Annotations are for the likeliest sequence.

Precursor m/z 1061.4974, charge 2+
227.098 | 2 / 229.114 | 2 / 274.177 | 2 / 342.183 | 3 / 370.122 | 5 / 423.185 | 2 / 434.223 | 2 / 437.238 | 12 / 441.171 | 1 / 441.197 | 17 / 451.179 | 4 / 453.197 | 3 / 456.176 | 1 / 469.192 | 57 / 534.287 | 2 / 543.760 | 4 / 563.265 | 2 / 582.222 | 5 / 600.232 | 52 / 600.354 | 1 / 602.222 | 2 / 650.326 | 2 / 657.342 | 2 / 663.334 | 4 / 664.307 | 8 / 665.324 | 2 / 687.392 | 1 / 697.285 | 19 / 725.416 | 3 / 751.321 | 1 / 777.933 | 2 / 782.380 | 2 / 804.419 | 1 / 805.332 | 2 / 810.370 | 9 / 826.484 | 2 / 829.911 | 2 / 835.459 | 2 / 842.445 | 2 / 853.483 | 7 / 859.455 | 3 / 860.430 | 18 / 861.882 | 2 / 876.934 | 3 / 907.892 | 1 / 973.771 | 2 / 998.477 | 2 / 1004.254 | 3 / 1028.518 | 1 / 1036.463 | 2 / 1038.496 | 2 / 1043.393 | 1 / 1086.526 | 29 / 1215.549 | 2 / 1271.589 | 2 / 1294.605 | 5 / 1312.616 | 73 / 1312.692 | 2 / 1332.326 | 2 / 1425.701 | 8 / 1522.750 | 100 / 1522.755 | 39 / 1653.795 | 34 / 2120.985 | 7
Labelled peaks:
- 563.27: y4
- 664.31: y5 +T
- 860.43: y7 +PV
- 1086.53: y9 +PE
- 543.76: y9++
- 1312.62: y11 +PE
- 1425.70: y12 +L
- 1522.76: y13 +P
- 1653.80: y14 +M
- 876.93: y15++ +V
- 370.12: b3 +[Gln->pyro-Glu]-QEE
- 469.19: b4 +V
- 600.23: b5 +M
- 697.29: b6 +P
- 810.37: b7 +L
- 1036.46: b9 +PE
- 1294.61: y11-H2O
- 451.18: b4-H2O
- 582.22: b5-H2O
- 441.20: a4
- 342.18: int. MPL
- 437.24: int. PLPE
- 453.20: int. PEPE
- 663.33: int. PLPEPE
Candidate peptides:
1) [Gln->pyro-Glu]-QEEVMPLPEPEPVTEC[Carbamidomethyl]VR (very high, 99%)
Modifications: cyclisation to pyroglutamate on the N-terminus and carbamidomethylation on C16 | Elemental formula: C91H144N22O32S2 | Calculated monoisotopic mass: 2120.9758 Da | Mass error: +2.1 ppm | Backbone bonds with an ion: 9 of 17 | Source protein: Ectonucleotide pyrophosphatase/phosphodiesterase family member 2 (enpp2l, A0ABM3E2E4) | Protein positions: 628-645

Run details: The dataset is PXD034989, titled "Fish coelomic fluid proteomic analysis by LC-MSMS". Protein digestion was performed with trypsin. The mass spectrometer used for acquisition was timsTOF Pro.